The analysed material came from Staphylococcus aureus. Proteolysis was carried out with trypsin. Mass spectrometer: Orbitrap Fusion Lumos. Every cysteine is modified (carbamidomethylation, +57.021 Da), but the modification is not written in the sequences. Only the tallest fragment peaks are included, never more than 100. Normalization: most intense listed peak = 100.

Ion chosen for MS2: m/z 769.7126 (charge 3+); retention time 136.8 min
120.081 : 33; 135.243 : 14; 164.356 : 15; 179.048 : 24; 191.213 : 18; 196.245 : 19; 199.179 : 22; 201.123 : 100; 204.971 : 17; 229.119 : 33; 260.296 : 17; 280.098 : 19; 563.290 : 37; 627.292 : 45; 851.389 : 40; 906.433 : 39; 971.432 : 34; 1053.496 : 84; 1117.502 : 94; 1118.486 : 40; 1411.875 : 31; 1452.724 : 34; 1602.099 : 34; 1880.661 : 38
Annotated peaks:
  627.292 y5+
  1117.502 y9+
  229.119 b2+ +DI
  851.389 b8+
  1452.724 b13+
  906.433 y8-CH4SO+
  1053.496 y9-CH4SO+
  201.123 a2+
  120.081 Imm-F
Best match: DITTEYGALLIFDEVM(ox)TGFR (prob. 0.90)
PTMs: oxidation on M16 | Formula: C104H159N23O34S | Precursor error: +0.8 ppm | Share of listed intensity explained: 57% | Cleavages seen: 5 of 19 | Observed mass: 2306.116 Da | Order taken from the database: D1-I2, T3-A8, F12-D13, E14-V15, M16-R20